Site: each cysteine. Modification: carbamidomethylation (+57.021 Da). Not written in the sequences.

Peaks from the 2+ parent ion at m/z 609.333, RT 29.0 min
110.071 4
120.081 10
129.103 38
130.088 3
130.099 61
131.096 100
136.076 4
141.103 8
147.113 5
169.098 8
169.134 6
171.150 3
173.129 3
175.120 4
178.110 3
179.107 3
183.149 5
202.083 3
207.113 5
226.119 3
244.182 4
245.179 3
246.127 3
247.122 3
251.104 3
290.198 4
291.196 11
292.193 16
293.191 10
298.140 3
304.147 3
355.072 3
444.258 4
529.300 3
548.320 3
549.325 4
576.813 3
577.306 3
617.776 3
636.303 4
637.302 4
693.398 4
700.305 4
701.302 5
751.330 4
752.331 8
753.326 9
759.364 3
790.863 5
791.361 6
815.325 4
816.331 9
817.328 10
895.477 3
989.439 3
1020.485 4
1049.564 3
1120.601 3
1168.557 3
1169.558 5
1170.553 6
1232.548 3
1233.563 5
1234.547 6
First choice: PAEQVFVNSVK (confidence 0.60)
Precursor neutral mass: 1216.651 Da
Annotated peaks: 147.113 (y1+) | 693.398 (y6+) | 1049.564 (y9+) | 1120.601 (y10+) | 169.098 (b2+) | 298.140 (b3+) | 129.103 (y1-H2O+) | 130.088 (y1-NH3+) | 529.300 (y5-NH3+) | 141.103 (a2+) | 120.081 (imm F)

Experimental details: The analysed material came from Arabidopsis thaliana. The study asks how state transitions affect thylakoid protein turnover in Arabidopsis. In vivo 15N labelling was used to measure turnover rates in wild type Col-0 and in stn7-1 and tap38-1 knockout mutants, which are locked in State I and State II respectively. Only two wild-type runs, at labelling time points T0 and T1, are present here. Sample conditions: strain: Col-0; genotype: wild type; treatment: 15N metabolic labelling. Enzymatic digestion was performed using trypsin. The fragmentation method was HCD, and the measurements were made on Orbitrap Exploris 240.